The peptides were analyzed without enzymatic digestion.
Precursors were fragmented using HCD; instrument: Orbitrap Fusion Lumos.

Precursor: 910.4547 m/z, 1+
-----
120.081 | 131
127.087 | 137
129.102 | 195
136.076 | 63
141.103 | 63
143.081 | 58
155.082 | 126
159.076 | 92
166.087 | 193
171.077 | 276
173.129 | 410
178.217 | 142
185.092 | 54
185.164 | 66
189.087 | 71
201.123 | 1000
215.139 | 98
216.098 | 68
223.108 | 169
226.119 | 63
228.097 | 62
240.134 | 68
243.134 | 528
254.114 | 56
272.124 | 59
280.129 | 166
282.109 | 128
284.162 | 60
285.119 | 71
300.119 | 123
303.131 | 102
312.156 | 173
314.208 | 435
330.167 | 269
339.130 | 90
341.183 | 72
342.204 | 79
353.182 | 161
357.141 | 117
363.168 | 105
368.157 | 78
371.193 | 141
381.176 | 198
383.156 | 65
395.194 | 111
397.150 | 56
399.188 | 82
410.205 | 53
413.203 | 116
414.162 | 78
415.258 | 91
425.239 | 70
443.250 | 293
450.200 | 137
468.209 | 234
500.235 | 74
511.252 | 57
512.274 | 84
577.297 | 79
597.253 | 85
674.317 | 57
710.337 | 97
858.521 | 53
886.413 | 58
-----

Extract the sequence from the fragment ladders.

Since the precursor at m/z 910.4547 has charge 1+, its neutral mass is 909.447 Da.

Reading from the C-terminal end, the y series starts at water plus a proton (19.018):
y1 166.087: +147.069 = F
y2 223.108: +57.021 = G
y3 280.129: +57.021 = G
y4 381.176: +101.047 = T
y5 468.209: +87.033 = S
y6 597.253: +129.044 = E
y7 710.337: +113.084 = L/I
Mass difference, last y ion to MH+: 200.12 = a gap that could be L/I + S, or T + V

b-ion series, N-terminus onward, starting at 1.007 (a proton):
b2 201.123: +200.116 = a gap that could be L/I + S, or T + V
b3 314.208: +113.085 = L/I
b4 443.250: +129.042 = E

Combined: [gap 200.116]LESTGGF. These steps give only the mass of each gap. L = Leu or Ile.

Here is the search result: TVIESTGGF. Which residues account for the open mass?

TV weighs 200.116, for the gap of 200.116.
The whole peptide comes to 909.444 Da, against 909.447 measured.

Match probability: 99%
Fragment assignments: immonium F at 120.081; int(TG) at 159.076; y1 at 166.087; int(ST-18) at 171.077; a2 at 173.129; int(ST) at 189.087; b2 at 201.123; int(IE-28) at 215.139; int(TGG) at 216.098; y2 at 223.108; int(IE) at 243.134; y3 at 280.129; int(STGG) at 303.131; int(IES-18) at 312.156; b3 at 314.208; int(IES) at 330.167; int(VIE) at 342.204; y4-18 at 363.168; y4 at 381.176; a4 at 415.258; b4-18 at 425.239; b4 at 443.250; y5-18 at 450.200; y5 at 468.209; b5-18 at 512.274; y6 at 597.253; y7 at 710.337